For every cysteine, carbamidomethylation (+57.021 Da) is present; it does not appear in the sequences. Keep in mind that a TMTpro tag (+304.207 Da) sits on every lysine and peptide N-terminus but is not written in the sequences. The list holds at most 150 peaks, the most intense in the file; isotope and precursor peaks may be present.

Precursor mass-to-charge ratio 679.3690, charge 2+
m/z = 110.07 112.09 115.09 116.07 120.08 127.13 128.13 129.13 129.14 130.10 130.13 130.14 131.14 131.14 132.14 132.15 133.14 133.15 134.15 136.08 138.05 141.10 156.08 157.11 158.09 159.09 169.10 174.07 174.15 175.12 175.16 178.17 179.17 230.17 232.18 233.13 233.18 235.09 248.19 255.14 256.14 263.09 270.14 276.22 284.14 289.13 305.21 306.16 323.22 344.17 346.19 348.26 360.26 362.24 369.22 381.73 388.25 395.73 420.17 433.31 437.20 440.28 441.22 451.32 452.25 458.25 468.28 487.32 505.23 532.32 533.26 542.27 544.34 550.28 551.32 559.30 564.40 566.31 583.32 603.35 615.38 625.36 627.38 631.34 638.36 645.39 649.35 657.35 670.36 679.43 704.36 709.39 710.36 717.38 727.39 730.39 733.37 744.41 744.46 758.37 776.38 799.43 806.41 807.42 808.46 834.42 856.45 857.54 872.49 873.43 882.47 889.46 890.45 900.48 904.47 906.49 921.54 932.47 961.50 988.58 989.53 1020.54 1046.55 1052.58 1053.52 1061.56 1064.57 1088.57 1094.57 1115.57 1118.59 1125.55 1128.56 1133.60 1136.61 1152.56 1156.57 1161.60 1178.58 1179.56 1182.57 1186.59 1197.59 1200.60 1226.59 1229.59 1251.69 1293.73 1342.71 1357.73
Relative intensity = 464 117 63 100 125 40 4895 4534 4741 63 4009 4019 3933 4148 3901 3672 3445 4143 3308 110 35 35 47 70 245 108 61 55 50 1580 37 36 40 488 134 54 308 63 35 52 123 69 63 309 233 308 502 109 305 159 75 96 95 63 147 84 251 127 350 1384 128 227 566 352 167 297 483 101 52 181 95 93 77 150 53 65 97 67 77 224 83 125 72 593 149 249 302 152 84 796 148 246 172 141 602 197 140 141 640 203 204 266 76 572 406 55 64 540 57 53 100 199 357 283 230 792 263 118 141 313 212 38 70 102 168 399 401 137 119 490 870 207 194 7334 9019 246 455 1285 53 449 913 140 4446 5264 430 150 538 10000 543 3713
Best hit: M(ox)VGTVIMMR, 0.90
Chemical formula: C51[13C]7H105N13[15N]2O15S3; Theoretical neutral mass: 1356.7252 Da; Explained intensity: 51%; Bonds covered: 7 of 8; Observed mass: 1356.723 Da; Order not fixed by the main ion series: G3-T4
Labelled peaks:
| m/z | ion |
|---|---|
| 175.12 | y1 |
| 306.16 | y2 |
| 437.20 | y3 |
| 550.28 | y4 |
| 649.35 | y5 |
| 807.42 | y7 |
| 906.49 | y8 |
| 452.25 | b1 |
| 551.32 | b2 |
| 709.39 | b4 |
| 808.46 | b5 |
| 921.54 | b6 |
| 1052.58 | b7 |
| 157.11 | y1-H2O |
| 158.09 | y1-NH3 |
| 289.13 | y2-NH3 |
| 420.17 | y3-NH3 |
| 533.26 | y4-NH3 |
| 733.37 | y6-NH3 |
| 889.46 | y8-NH3 |
| 487.32 | b2-CH4SO |
| 544.34 | b3-CH4SO |
| 645.39 | b4-CH4SO |
| 744.46 | b5-CH4SO |
| 857.54 | b6-CH4SO |
| 988.58 | b7-CH4SO |
| 670.36 | precursor-H2O 2+ |
| 1357.73 | precursor |
| 112.09 | immonium R-NH3 |
| 305.21 | intact tag |
| 127.13 | reporter ion |
| 128.13 | reporter ion |
| 129.13 | reporter ion |
| 129.14 | reporter ion |
| 130.13 | reporter ion |
| 130.14 | reporter ion |
| 131.14 | reporter ion |
| 131.14 | reporter ion |
| 132.14 | reporter ion |
| 132.15 | reporter ion |
| 133.14 | reporter ion |
| 133.15 | reporter ion |
| 134.15 | reporter ion |

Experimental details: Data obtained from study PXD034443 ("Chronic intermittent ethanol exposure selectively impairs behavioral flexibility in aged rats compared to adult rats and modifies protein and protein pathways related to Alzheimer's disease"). Sample source (organism): Rattus norvegicus. Cleavage enzyme: trypsin. Acquisition was done on Q Exactive HF.